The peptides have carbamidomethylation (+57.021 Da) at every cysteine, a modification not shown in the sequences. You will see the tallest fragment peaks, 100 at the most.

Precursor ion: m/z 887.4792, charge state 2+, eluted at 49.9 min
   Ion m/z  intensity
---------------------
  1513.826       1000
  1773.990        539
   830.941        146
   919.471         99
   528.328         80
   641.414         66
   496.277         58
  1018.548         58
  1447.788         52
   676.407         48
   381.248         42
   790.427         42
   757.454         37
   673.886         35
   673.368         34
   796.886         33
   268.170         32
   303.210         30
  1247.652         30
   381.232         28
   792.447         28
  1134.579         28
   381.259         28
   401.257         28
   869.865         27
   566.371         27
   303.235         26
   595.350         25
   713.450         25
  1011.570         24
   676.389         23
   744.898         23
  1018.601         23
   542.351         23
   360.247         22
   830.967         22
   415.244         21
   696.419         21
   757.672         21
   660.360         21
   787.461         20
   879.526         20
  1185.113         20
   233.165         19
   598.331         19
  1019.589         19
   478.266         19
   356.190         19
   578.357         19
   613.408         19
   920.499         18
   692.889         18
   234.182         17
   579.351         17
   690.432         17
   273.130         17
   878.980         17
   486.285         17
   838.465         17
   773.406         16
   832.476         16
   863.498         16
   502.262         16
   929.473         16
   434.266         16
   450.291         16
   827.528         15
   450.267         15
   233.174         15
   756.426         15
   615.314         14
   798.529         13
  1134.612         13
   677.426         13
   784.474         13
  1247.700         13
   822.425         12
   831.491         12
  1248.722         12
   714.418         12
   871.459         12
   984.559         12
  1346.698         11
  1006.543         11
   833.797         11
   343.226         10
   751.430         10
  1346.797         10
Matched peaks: {"233.165": "a2", "268.170": "internal PAV", "450.291": "y3", "528.328": "b5", "595.350": "internal PAVLDV", "615.314": "y10-NH3(2+)", "641.414": "b6", "673.368": "y11(2+)", "676.389": "y5", "756.426": "b7", "773.406": "y6-NH3", "790.427": "y6", "822.425": "y14-NH3(2+)", "830.941": "y14(2+)", "878.980": "precursor-NH3(2+)", "919.471": "y7", "984.559": "b9", "1018.548": "y8", "1513.826": "y13", "1773.990": "precursor"}
Putative IDs:
1. IFPAVLDVENPEFKR - 99%
PTMs: none
Chemical formula: C83H128N20O23
Calculated monoisotopic mass: 1772.9461 Da
Error: -1.3 ppm
Matched intensity: 61%
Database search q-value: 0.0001
Source protein: Magnesium-protoporphyrin IX monomethyl ester [oxidative] cyclase, chloroplastic (CRD1, Q9M591)
Neutral mass: 1772.944 Da

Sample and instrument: The analysed material came from Arabidopsis thaliana. The sample: material: seedlings; time: 10 days; extract: anti-GFP immunoprecipitation. Proteins were proteolysed with trypsin. Fragment spectra were generated by CID and measured on timsTOF Pro.